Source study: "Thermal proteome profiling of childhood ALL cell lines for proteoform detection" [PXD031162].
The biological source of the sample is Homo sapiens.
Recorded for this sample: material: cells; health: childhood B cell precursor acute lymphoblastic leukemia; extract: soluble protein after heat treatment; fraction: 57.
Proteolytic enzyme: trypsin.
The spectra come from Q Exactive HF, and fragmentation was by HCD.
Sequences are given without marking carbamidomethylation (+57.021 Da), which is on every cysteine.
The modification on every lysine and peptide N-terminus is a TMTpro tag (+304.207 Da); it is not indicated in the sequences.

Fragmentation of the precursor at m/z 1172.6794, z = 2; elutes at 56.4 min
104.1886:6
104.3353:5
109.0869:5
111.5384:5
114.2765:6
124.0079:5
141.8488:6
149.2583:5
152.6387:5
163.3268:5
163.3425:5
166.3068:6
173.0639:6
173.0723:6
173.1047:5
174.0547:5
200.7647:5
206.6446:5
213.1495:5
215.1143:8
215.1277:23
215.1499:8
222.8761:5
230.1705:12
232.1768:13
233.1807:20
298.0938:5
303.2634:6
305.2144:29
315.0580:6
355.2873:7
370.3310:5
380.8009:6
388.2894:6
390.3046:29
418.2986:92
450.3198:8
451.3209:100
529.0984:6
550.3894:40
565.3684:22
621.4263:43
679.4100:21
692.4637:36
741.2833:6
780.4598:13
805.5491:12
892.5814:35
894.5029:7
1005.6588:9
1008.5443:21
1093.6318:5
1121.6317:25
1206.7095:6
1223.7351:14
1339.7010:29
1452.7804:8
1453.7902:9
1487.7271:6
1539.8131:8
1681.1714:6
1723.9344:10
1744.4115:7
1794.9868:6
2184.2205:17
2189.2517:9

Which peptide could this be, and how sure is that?
IFNTNNLW[Dioxidation]ISLAAVK [fairly confident, 90%]

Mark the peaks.
451.3209 y1
550.3894 y2
621.4263 y3
692.4637 y4
805.5491 y5
892.5814 y6
1005.6588 y7
1223.7351 y8
418.2986 b1
565.3684 b2
679.4100 b3
780.4598 b4
894.5029 b5
1008.5443 b6
1121.6317 b7
1339.7010 b8
1452.7804 b9
1539.8131 b10
1723.9344 b12
1794.9868 b13
1206.7095 y8-17
390.3046 a1
1093.6318 a7
305.2144 tag ion
1453.7902 b9 M+1

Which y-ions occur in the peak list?
y1, y2, y3, y4, y5, y6, y7 and y8.

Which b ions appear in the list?
b1, b2, b3, b4, b5, b6, b7, b8, b9, b10, b12 and b13.

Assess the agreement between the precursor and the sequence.
Compared with the calculated m/z (1172.6797), the error amounts to -0.2 ppm.

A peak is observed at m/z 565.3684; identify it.
The peak at m/z 565.3684 is b2: the first 2 residues (IF), charge 1+.